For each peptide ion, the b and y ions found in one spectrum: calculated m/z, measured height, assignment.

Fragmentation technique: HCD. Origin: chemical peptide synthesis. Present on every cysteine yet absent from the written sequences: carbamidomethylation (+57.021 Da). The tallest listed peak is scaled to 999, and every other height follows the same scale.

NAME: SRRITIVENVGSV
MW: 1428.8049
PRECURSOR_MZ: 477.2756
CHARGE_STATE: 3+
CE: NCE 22
mass=118.086;height=245 y1|mass=205.118;height=282 y2|mass=257.166;height=4 b4++|mass=262.140;height=73 y3|mass=361.208;height=15 y4|mass=413.767;height=13 b7++
mass=478.288;height=44 b8++|mass=535.309;height=501 b9++|mass=584.844;height=554 b10++|mass=613.354;height=999 b11++|mass=656.870;height=877 b12++

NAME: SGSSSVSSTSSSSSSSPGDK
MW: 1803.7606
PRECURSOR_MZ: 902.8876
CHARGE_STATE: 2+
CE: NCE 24
mass=147.113;height=26 y1|mass=232.093;height=28 b3|mass=319.125;height=34 b4|mass=319.161;height=33 y3|mass=406.157;height=98 b5|mass=416.214;height=512 y4
mass=503.246;height=145 y5|mass=505.225;height=176 b6|mass=590.278;height=77 y6|mass=592.257;height=109 b7|mass=677.310;height=111 y7|mass=679.289;height=47 b8
mass=700.313;height=19 y15++|mass=764.342;height=112 y8|mass=780.337;height=39 b9|mass=787.345;height=67 y17++|mass=830.861;height=58 y18++|mass=851.374;height=189 y9
mass=867.369;height=45 b10|mass=938.406;height=249 y10|mass=954.401;height=24 b11|mass=1025.438;height=388 y11|mass=1041.433;height=25 b12|mass=1126.486;height=273 y12
mass=1213.518;height=385 y13|mass=1215.497;height=23 b14|mass=1300.550;height=999 y14|mass=1302.529;height=26 b15|mass=1389.561;height=84 b16|mass=1399.618;height=168 y15
mass=1486.650;height=70 y16

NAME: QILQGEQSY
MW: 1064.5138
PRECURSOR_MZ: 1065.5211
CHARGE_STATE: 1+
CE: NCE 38
mass=182.081;height=205 y1|mass=242.150;height=999 b2|mass=269.113;height=90 y2|mass=355.234;height=269 b3|mass=397.172;height=40 y3|mass=483.293;height=19 b4
mass=540.314;height=10 b5|mass=669.357;height=4 b6|mass=884.447;height=5 b8

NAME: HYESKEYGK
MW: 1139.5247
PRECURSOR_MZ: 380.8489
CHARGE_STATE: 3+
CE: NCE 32
mass=147.113;height=640 y1|mass=204.134;height=999 y2|mass=301.130;height=985 b2|mass=367.198;height=544 y3|mass=430.172;height=162 b3|mass=496.240;height=382 y4
mass=517.204;height=103 b4|mass=711.367;height=99 y6

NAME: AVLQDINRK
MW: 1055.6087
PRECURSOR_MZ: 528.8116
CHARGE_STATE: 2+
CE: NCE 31
mass=147.113;height=32 y1|mass=171.113;height=537 b2|mass=265.674;height=4 y4++|mass=284.197;height=124 b3|mass=303.214;height=31 y2|mass=323.188;height=7 y5++
mass=387.217;height=232 y6++|mass=412.255;height=22 b4|mass=417.257;height=107 y3|mass=443.759;height=999 y7++|mass=493.293;height=147 y8++|mass=527.282;height=35 b5
mass=530.341;height=308 y4|mass=645.368;height=787 y5|mass=773.426;height=821 y6|mass=886.510;height=780 y7|mass=910.510;height=22 b8|mass=985.579;height=6 y8

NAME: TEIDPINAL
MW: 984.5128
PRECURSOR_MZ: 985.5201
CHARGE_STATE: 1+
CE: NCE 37
mass=203.139;height=54 y2|mass=231.098;height=999 b2|mass=317.182;height=93 y3|mass=344.182;height=69 b3|mass=459.209;height=179 b4|mass=527.319;height=104 y5
mass=556.261;height=58 b5

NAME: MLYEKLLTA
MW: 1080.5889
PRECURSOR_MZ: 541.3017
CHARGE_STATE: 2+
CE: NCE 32
mass=191.103;height=521 y2|mass=245.132;height=697 b2|mass=408.195;height=109 b3|mass=419.239;height=65 y7++|mass=537.238;height=70 b4|mass=545.366;height=321 y5
mass=665.333;height=50 b5|mass=674.408;height=391 y6|mass=778.417;height=220 b6|mass=837.472;height=999 y7|mass=891.501;height=136 b7|mass=950.556;height=176 y8

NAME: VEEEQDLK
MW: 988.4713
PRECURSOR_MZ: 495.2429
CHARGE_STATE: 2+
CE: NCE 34
mass=147.113;height=193 y1|mass=229.118;height=557 b2|mass=260.197;height=470 y2|mass=316.666;height=5 y5++|mass=358.161;height=46 b3|mass=375.224;height=222 y3
mass=487.203;height=23 b4|mass=503.282;height=193 y4|mass=615.262;height=52 b5|mass=632.325;height=275 y5|mass=761.368;height=999 y6|mass=890.410;height=735 y7

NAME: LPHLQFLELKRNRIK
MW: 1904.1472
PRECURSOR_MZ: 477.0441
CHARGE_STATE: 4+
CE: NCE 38
mass=147.113;height=999 y1|mass=211.144;height=175 b2|mass=260.197;height=268 y2|mass=348.203;height=156 b3|mass=464.314;height=251 y7++|mass=528.835;height=603 y8++
mass=530.341;height=87 y4|mass=565.677;height=390 y13+++|mass=585.378;height=425 y9++|mass=589.346;height=113 b5|mass=598.028;height=66 y14+++|mass=658.912;height=426 y10++
mass=722.941;height=563 y11++|mass=736.414;height=75 b6|mass=779.483;height=882 y12++|mass=848.012;height=161 y13++

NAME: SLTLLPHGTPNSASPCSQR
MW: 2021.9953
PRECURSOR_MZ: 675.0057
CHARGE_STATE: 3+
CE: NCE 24
mass=175.119;height=41 y1|mass=201.123;height=389 b2|mass=302.171;height=170 b3|mass=303.178;height=53 y2|mass=324.150;height=313 y5++|mass=367.666;height=170 y6++
mass=390.210;height=62 y3|mass=415.255;height=75 b4|mass=528.339;height=47 b5|mass=550.240;height=33 y4|mass=552.249;height=164 y10++|mass=609.828;height=69 b12++
mass=645.346;height=49 b13++|mass=647.293;height=667 y5|mass=688.862;height=57 b14++|mass=699.813;height=67 y13++|mass=734.325;height=477 y6|mass=748.339;height=456 y14++
mass=804.881;height=284 y15++|mass=861.423;height=280 y16++|mass=892.394;height=85 y8|mass=911.947;height=999 y17++|mass=920.520;height=90 b9|mass=1103.490;height=63 y10
mass=1131.616;height=31 b11|mass=1261.559;height=39 y12|mass=1289.685;height=27 b13|mass=1376.717;height=43 b14

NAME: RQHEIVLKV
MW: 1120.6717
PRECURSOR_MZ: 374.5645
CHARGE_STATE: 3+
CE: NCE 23
mass=118.086;height=381 y1|mass=211.617;height=343 b3++|mass=246.181;height=316 y2|mass=276.138;height=999 b4++|mass=285.167;height=144 b2|mass=332.680;height=719 b5++
mass=359.265;height=258 y3|mass=382.214;height=802 b6++|mass=422.226;height=767 b3|mass=438.756;height=154 b7++|mass=458.334;height=308 y4|mass=502.804;height=118 b8++
mass=551.268;height=433 b4|mass=571.418;height=237 y5|mass=664.353;height=187 b5|mass=700.460;height=130 y6|mass=763.421;height=483 b6|mass=876.505;height=376 b7

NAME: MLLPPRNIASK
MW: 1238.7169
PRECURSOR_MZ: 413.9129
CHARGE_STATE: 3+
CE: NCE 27
mass=147.113;height=60 y1|mass=234.145;height=63 y2|mass=245.132;height=215 b2|mass=305.182;height=14 y3|mass=358.216;height=21 b3|mass=393.235;height=49 y7++
mass=441.761;height=999 y8++|mass=498.303;height=701 y9++|mass=503.797;height=8 b9++|mass=532.309;height=7 y5|mass=552.321;height=6 b5|mass=554.846;height=170 y10++
mass=785.463;height=111 y7|mass=882.516;height=119 y8

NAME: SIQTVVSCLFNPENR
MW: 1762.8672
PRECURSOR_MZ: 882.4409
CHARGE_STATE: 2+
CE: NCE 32
mass=175.119;height=97 y1|mass=201.123;height=178 b2|mass=289.162;height=206 y2|mass=329.182;height=279 b3|mass=418.204;height=36 y3|mass=430.230;height=164 b4
mass=515.257;height=677 y4|mass=529.298;height=70 b5|mass=628.366;height=36 b6|mass=629.300;height=281 y5|mass=776.369;height=262 y6|mass=889.453;height=187 y7
mass=1049.483;height=337 y8|mass=1136.515;height=698 y9|mass=1235.584;height=999 y10|mass=1334.652;height=154 y11|mass=1435.700;height=234 y12